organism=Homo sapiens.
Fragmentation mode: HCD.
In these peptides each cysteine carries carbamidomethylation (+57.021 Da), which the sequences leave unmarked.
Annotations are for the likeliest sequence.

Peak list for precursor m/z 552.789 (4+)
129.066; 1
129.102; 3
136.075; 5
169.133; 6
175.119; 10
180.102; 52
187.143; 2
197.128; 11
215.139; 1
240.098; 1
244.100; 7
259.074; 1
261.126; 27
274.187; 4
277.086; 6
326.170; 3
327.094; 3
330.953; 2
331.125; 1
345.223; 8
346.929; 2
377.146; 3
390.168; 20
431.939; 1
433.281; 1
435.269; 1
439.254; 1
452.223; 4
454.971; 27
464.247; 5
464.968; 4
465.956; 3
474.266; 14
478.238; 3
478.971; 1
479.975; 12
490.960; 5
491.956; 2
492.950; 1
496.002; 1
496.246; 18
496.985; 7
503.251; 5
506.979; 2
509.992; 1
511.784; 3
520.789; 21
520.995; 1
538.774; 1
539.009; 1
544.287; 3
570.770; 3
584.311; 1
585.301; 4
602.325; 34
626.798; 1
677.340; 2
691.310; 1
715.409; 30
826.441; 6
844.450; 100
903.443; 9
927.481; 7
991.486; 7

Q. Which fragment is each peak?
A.
  136.075 imm. Y
  175.119 y1
  259.074 internal M[Oxidation]E-H2O
  261.126 internal LM[Oxidation]
  274.187 y2
  277.086 internal M[Oxidation]E
  345.223 y3
  390.168 internal LM[Oxidation]E
  464.247 y8-CH4SO²⁺
  474.266 y4
  496.246 y8²⁺
  503.251 internal LM[Oxidation]EL
  584.311 y5-H2O
  585.301 y5-NH3
  602.325 y5
  691.310 b5
  715.409 y6
  826.441 y7-H2O
  844.450 y7
  927.481 y8-CH4SO
  991.486 y8

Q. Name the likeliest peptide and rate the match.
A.
1) ERNQYKERLM[Oxidation]ELQEAVR | 90%

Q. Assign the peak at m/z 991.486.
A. The peak at m/z 991.486 is the ion y8, which here means the last 8 residues (MELQEAVR), charge 1+.

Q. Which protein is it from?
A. C-Jun-amino-terminal kinase-interacting protein 3 (MAPK8IP3, Q9UPT6), residues 534 to 550; number of other genes with the same peptide: 1.

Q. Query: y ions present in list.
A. y1, y2, y3, y4, y5, y6, y7 and y8.